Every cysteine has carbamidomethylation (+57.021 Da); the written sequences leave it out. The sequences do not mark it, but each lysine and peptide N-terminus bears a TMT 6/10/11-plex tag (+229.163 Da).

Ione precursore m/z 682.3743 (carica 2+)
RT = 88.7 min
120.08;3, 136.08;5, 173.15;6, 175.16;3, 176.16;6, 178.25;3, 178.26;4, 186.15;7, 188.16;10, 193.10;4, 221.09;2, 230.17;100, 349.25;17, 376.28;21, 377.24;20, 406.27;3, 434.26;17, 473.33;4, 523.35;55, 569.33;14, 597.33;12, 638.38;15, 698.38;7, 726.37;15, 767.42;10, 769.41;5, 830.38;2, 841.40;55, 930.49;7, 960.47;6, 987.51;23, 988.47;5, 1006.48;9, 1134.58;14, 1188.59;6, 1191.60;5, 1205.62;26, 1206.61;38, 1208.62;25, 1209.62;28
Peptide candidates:
1. FGYEDFK (0.99)
Modified residues: only the fixed ones
Elemental formula: C60[13C]8H96N10[15N]2O17
Explained intensity: 67%
Backbone bonds with an ion: 6 of 6
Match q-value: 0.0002
Protein match: Carboxynorspermidine decarboxylase (Dhaf_1556, B8FP81)
Position in protein: 366-372
Organism: Desulfitobacterium hafniense
Precursor neutral mass: 1362.734 Da
Residues whose order the peaks leave open: none
Annotated peaks:
376.28  y1+ +K
523.35  y2+ +F
638.38  y3+ +D
767.42  y4+ +E
930.49  y5+ +Y
987.51  y6+ +G
377.24  b1+ +F
434.26  b2+ +G
597.33  b3+ +Y
726.37  b4+ +E
841.40  b5+ +D
988.47  b6+ +F
349.25  a1+
406.27  a2+
569.33  a3+
698.38  a4+
960.47  a6+
193.10  internal-GY-CO
221.09  internal-GY
120.08  immonium F
136.08  immonium Y
230.17  whole tag

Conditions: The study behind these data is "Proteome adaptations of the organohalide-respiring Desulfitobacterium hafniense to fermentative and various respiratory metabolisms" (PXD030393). The sample under study is from Desulfitobacterium hafniense DCB-2. Sample details: strain: DCB-2; material: cells; extract: OFF-Gel peptide fraction; fraction: 02. The protease here was trypsin. Peptides were fragmented with HCD and the spectra were recorded on Orbitrap Fusion Lumos.